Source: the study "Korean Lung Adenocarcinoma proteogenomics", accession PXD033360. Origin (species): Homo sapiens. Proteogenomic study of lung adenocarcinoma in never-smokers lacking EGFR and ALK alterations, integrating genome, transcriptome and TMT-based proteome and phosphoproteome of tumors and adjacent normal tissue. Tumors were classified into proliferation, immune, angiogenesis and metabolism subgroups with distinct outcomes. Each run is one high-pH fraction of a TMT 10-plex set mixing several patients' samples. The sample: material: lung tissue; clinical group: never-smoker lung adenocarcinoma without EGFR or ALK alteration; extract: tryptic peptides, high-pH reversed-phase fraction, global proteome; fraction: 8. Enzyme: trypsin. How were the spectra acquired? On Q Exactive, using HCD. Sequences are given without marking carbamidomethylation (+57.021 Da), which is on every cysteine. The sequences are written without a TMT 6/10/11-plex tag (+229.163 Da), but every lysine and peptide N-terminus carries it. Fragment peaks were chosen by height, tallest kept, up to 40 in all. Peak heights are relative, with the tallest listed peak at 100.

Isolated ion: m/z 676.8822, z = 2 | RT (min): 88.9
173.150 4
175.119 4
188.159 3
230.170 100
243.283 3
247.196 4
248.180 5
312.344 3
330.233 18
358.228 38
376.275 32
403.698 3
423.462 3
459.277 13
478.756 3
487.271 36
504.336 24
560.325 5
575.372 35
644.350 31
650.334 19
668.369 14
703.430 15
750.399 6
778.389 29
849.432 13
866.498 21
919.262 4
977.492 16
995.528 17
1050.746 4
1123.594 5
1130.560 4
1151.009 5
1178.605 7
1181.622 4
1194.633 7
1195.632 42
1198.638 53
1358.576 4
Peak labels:
| m/z | ion |
|---|---|
| 376.28 | y1 |
| 504.34 | y2 |
| 575.37 | y3 |
| 703.43 | y4 |
| 866.50 | y5 |
| 995.53 | y6 |
| 358.23 | b1 |
| 487.27 | b2 |
| 650.33 | b3 |
| 778.39 | b4 |
| 849.43 | b5 |
| 977.49 | b6 |
| 330.23 | a1 |
| 459.28 | a2 |
| 750.40 | a4 |
| 668.37 | precursor-17^2 |
| 230.17 | cleaved tag |
Call: QEYQAQK 99%
Modified residues: only the fixed ones | Chemical formula: C54[13C]8H99N13[15N]2O18 | Calculated mass: 1351.7502 Da | Error: -0.2 ppm | Bond coverage: 6 of 6 | Order taken from the database: none